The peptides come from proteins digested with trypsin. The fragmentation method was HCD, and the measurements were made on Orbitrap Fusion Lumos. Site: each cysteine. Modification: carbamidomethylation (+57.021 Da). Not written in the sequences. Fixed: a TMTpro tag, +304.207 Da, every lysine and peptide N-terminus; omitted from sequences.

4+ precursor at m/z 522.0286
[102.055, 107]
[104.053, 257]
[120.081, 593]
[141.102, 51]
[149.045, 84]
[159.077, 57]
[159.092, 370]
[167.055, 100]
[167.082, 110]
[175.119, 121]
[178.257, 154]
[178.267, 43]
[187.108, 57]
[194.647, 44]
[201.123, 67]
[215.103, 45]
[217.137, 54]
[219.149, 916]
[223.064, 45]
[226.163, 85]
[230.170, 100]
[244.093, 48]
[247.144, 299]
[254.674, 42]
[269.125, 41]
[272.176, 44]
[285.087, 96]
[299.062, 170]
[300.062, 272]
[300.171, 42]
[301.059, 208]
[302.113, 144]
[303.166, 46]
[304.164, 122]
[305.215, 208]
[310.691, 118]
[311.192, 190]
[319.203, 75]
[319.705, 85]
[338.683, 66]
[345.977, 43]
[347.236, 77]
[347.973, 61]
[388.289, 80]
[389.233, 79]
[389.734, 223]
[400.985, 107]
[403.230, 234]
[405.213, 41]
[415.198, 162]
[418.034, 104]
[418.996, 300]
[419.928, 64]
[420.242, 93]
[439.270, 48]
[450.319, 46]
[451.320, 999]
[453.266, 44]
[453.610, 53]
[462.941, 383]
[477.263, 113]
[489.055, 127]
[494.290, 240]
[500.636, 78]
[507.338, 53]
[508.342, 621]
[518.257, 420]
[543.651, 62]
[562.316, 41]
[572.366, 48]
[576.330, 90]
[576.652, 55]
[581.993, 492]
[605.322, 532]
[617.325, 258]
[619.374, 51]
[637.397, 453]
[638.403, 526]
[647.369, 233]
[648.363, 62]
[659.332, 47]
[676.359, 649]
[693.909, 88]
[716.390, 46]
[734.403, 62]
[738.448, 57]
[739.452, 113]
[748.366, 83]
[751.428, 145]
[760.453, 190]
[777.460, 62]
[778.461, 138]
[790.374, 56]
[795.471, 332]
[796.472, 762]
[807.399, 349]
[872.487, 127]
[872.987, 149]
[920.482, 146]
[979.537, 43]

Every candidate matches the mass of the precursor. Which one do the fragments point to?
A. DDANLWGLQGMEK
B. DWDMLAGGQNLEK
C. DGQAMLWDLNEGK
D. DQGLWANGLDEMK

Choice C (DGQAMLWDLNEGK). How many b and y ions match? 3 for A, 3 for B, 12 for C and 4 for D.

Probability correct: 99%
Peak assignments: 451.320 y(1) | 226.163 y(1)^2 | 508.342 y(2) | 254.674 y(2)^2 | 751.428 y(4) | 979.537 y(6) | 420.242 b(1) | 477.263 b(2) | 605.322 b(3) | 676.359 b(4) | 807.399 b(5) | 920.482 b(6) | 619.374 y(3)-H2O | 734.403 y(4)-NH3 | 659.332 b(4)-NH3 | 790.374 b(5)-NH3 | 648.363 a(4) | 415.198 internal LWD | 102.055 imm E | 104.053 imm M | 159.092 imm W | 305.215 whole tag